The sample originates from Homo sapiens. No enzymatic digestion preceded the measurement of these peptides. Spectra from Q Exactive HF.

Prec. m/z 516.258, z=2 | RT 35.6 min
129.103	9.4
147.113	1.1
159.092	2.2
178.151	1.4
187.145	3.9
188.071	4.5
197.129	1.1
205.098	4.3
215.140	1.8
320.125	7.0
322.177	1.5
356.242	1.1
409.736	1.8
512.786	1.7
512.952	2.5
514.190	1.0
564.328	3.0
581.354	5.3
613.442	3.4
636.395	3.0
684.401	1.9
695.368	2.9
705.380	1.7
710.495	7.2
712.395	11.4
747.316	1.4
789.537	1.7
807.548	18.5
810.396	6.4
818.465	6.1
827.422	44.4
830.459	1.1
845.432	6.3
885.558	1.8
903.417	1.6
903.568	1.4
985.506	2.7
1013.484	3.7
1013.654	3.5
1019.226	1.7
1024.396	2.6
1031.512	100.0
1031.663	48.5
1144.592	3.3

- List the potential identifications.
  1. KRAPQMDW (very high)

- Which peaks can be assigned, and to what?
  immonium W 159.092 | y1 205.098 | y2 320.125 | b3 356.242 | b5-NH3 564.328 | b5 581.354 | a6 684.401 | b6-NH3 695.368 | b6 712.395 | y6 747.316 | b7-NH3 810.396 | b7 827.422 | y7 903.417 | parent 1031.512

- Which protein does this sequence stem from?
  Na(+)/H(+) exchange regulatory cofactor NHE-RF2 (NHERF2, Q15599), residues 320 to 327; the same sequence is also encoded elsewhere (other genes: 1).

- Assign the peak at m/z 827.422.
  m/z 827.422 corresponds to b7, i.e. the first 7 residues (KRAPQMD), charge 1+.